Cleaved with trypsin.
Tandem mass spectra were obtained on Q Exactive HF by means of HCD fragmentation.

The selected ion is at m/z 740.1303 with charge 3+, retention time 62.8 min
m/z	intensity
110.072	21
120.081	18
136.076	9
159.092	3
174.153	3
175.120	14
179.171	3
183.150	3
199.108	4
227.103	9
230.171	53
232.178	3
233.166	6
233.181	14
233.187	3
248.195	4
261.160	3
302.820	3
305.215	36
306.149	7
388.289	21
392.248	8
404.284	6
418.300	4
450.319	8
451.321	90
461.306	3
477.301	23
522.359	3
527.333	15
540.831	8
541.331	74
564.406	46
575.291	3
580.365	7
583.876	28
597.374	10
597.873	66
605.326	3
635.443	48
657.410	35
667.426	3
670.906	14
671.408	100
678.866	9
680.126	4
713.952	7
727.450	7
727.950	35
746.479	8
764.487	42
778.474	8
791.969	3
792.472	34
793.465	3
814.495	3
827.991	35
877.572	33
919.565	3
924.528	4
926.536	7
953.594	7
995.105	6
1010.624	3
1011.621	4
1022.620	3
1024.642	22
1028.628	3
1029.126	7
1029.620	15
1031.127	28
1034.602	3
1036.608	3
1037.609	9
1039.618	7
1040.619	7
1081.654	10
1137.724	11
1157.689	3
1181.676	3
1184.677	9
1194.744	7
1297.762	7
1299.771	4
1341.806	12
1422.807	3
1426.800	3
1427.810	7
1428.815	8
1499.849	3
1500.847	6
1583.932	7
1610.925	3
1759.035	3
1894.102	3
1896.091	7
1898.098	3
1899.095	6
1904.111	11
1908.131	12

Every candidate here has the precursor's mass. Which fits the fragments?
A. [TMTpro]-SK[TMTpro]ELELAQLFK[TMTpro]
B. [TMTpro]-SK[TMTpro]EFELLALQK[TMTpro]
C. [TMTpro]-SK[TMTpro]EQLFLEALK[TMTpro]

C, which is [TMTpro]-SK[TMTpro]EQLFLEALK[TMTpro].

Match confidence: secure
Annotation:
120.081 → imm. F
233.166 → int LF-CO
261.160 → int LF
305.215 → intact tag
392.248 → b1
451.321 → y1
477.301 → b3 2+
541.331 → b4 2+
564.406 → y2
597.873 → b5 2+
635.443 → y3
671.408 → b6 2+
727.950 → b7 2+
746.479 → y4-H2O
764.487 → y4
792.472 → b8 2+
827.991 → b9 2+
877.572 → y5
953.594 → b3
1024.642 → y6
1081.654 → b4
1137.724 → y7
1194.744 → b5
1341.806 → b6
1583.932 → b8